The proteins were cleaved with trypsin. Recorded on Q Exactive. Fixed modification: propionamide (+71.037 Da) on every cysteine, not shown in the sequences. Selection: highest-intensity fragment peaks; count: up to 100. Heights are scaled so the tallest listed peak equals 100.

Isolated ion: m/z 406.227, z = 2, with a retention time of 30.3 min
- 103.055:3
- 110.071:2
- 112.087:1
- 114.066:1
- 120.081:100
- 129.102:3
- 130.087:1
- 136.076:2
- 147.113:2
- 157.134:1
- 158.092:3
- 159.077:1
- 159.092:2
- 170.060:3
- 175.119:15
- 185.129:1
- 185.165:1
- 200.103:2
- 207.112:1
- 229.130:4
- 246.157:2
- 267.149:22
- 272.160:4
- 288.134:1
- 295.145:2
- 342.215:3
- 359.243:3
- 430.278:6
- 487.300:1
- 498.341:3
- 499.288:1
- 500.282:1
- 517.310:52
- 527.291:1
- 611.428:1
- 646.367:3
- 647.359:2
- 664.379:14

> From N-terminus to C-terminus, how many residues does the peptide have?
Residue count: 7.

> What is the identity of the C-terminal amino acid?
Arginine (R).

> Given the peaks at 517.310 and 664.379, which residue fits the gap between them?
Subtraction gives 147.069, which matches the residue mass of phenylalanine (F) (147.068).

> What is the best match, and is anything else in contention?
* FFSALAR	confident

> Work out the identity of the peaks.
R-NH3 immonium	112.087
F immonium	120.081
AL-CO internal	157.134
y1-NH3	158.092
SA internal	159.077
y1	175.119
AL internal	185.129
y2-NH3	229.130
y2	246.157
a2	267.149
SAL internal	272.160
b2	295.145
y3-NH3	342.215
y3	359.243
y4	430.278
y5-NH3	500.282
y5	517.310
y6-H2O	646.367
y6	664.379

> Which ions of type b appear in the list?
b2.

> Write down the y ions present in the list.
y1, y2, y3, y4, y5 and y6.

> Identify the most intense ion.
The ion at m/z 120.081 is F immonium, corresponding to the immonium ion of phenylalanine.